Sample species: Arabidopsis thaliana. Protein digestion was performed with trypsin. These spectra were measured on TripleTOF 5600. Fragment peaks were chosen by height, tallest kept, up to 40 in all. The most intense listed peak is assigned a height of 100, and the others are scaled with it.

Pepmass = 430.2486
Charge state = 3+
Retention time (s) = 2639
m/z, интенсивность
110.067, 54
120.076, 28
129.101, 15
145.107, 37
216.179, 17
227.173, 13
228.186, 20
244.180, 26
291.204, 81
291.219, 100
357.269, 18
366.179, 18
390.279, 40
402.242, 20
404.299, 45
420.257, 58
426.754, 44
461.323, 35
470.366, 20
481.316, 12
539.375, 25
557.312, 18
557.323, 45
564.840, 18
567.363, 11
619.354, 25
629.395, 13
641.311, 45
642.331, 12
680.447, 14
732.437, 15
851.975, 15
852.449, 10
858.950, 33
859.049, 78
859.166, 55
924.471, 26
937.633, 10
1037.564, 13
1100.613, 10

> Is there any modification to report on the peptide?
Yes. Reportable: an iTRAQ 4-plex tag on the N-terminus, methylthio (MMTS) blocking on C4 and an iTRAQ 4-plex tag on K8.

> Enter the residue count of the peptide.
It has 8 residues.

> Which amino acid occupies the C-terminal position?
Lysine, written K.

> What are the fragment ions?
* 291.219 = y1+ +K[+144.1021]
* 420.257 = y2+ +E
* 557.312 = y3+ +H
* 244.180 = b1+ +[+144.1021]-V
* 357.269 = b2+ +L
* 619.354 = b4+ +LC[+45.9877]
* 732.437 = b5+ +L
* 402.242 = y2-H2O+
* 216.179 = a1+

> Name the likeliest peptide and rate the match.
1. [+144.1021]-VLLC[+45.9877]LHEK[+144.1021]	0.99

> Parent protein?
Glutathione S-transferase F13 (GSTF13, Q9LZI9), residues 17 to 24; it is shared, with other genes numbering 2.

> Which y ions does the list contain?
y1, y2 and y3.